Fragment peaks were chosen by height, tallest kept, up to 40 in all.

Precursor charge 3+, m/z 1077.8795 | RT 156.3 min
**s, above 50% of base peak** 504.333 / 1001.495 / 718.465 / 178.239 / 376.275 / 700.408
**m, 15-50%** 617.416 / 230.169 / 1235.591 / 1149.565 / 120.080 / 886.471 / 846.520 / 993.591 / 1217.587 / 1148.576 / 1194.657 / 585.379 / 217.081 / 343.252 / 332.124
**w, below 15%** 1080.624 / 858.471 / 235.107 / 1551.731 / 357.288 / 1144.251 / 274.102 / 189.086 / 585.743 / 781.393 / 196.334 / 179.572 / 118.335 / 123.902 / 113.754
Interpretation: (tmt)-LLEDGEDFSLSDALDTSNSFQTIQK(tmt) [99%]
Mods: a TMT 6/10/11-plex tag on the N-terminus and a TMT 6/10/11-plex tag on K25
Elemental formula: C135[13C]8H225N31[15N]2O51
Error: -2.2 ppm
Measured neutral mass: 3230.617 Da
Order not shown by the fragments: L2-E3, G5-E6, L10-S17
Peaks accounted for:
120.080,F immonium
189.086,internal TS
217.081,internal DT
230.169,tag ion
235.107,internal FS
274.102,internal SDA
343.252,b1
376.275,y1
504.333,y2
585.379,b3
617.416,y3
700.408,b4
718.465,y4
846.520,y5
858.471,a6
886.471,b6
993.591,y6
1001.495,b7
1080.624,y7
1148.576,b8
1194.657,y8
1217.587,b9-H2O
1235.591,b9

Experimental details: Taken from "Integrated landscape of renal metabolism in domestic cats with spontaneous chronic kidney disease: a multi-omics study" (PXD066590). The sample was obtained from Felis catus. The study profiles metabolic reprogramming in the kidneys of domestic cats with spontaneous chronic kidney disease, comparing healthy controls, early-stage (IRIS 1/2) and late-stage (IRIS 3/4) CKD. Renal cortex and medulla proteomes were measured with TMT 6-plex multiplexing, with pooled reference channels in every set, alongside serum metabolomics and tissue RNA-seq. Experimental condition: material: kidney cortex. Cleavage enzyme: trypsin. Measurements were performed with Orbitrap Fusion Lumos as the instrument.